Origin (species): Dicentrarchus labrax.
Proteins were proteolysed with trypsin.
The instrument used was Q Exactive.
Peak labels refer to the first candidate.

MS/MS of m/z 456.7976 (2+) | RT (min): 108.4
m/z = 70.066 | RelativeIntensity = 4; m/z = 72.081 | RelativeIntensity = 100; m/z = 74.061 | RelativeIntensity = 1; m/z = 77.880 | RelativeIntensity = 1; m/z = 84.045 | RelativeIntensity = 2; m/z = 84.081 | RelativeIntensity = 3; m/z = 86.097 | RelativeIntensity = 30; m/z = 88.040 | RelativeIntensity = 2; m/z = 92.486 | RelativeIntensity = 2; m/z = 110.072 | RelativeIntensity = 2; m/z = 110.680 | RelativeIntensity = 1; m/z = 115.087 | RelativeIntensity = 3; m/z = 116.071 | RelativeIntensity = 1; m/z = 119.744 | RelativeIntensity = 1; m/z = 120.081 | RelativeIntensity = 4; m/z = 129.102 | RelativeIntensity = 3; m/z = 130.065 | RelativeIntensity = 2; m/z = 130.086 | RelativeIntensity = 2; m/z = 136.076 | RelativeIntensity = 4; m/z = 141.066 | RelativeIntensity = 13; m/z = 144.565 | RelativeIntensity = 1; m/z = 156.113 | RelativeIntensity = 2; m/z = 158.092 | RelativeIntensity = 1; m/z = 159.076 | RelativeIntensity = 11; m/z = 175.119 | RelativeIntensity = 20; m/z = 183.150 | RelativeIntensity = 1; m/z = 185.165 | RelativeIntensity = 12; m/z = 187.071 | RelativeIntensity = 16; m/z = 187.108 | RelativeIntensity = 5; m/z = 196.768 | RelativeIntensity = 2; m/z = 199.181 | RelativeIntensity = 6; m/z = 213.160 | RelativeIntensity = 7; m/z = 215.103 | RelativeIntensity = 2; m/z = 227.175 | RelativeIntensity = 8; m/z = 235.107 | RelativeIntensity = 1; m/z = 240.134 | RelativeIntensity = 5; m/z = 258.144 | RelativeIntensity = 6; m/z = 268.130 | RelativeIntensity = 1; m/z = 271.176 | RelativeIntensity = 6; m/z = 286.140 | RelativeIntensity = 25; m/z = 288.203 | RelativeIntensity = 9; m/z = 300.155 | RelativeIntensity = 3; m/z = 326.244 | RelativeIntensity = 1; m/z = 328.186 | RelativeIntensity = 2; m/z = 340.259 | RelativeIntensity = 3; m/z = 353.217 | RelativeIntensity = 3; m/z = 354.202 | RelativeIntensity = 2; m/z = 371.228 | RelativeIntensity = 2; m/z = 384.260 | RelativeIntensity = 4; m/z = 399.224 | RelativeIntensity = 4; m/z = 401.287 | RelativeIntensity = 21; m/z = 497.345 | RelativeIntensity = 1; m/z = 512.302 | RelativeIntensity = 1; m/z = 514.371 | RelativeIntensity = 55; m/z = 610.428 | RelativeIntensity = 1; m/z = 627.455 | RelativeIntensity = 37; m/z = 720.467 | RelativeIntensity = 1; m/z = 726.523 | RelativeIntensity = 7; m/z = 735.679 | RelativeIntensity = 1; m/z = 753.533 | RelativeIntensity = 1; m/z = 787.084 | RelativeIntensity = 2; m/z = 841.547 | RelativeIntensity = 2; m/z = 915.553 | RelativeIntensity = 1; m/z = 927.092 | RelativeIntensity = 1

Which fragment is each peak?
72.081	Imm-V
86.097	Imm-L/I
88.040	Imm-D
158.092	y1-NH3
159.076	a2
175.119	y1
185.165	internal VL-CO
187.071	b2
187.108	internal DV-CO
199.181	internal LL-CO
213.160	internal VL
215.103	internal DV
227.175	internal LL
258.144	a3
268.130	b3-H2O
271.176	y2-NH3
286.140	b3
288.203	y2
326.244	internal VLL
328.186	internal DVL
340.259	internal LLL
371.228	a4
384.260	y3-NH3
399.224	b4
401.287	y3
497.345	y4-NH3
512.302	b5
514.371	y4
610.428	y5-NH3
627.455	y5
720.467	b7-H2O
726.523	y6
841.547	y7

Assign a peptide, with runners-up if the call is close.
ADVLLLLR
Reliability: 0.99
Alternatives: none close

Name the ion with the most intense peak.
m/z 72.081 corresponds to Imm-V, i.e. the immonium ion of valine.

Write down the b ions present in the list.
b2, b3, b4 and b5.